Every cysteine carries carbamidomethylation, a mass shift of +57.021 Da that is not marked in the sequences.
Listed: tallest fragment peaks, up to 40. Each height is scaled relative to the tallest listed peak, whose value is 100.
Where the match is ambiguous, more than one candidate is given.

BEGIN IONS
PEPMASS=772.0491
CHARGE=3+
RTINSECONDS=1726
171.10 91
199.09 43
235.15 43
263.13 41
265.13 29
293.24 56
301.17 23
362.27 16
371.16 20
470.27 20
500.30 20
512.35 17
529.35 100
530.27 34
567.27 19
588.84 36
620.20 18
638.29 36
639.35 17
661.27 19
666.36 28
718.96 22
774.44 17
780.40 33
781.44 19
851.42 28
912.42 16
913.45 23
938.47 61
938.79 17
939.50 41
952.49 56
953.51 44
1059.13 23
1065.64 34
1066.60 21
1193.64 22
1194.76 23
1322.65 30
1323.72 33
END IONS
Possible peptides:
  VVYESGDELEQLTANHPVASR (confidence 0.99)
Modifications: none; Chemical formula: C99H156N28O36; Calculated monoisotopic mass: 2313.1237 Da; Precursor mass error: +0.8 ppm; Share of listed intensity explained: 48%; Bond coverage: 11 of 20; Protein's organism: Chlamydomonas reinhardtii
Peak assignments:
171.10 a2
199.09 b2
265.13 y5(2+)
362.27 b3
512.35 y5-17
529.35 y5
530.27 y5 isotope
666.36 y6
780.40 y7
781.44 y7 isotope
851.42 y8
912.42 y17(2+)
952.49 y9
1065.64 y10
1066.60 y10 isotope
1193.64 y11
1322.65 y12

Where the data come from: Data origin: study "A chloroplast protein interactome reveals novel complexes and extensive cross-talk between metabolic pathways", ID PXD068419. Sample species: Chlamydomonas reinhardtii. Sample details: material: cells; genotype: expressing Venus-3xFLAG-tagged chloroplast protein; treatment: anti-FLAG affinity purification; medium: TP medium, air bubbling, 150 umol photons m-2 s-1 light; extract: FLAG pull-down eluate, in-gel tryptic digest. The proteins underwent trypsin digestion. Spectra were acquired on Orbitrap Fusion Lumos. MS2 resolution: low (0.5 m/z tolerance).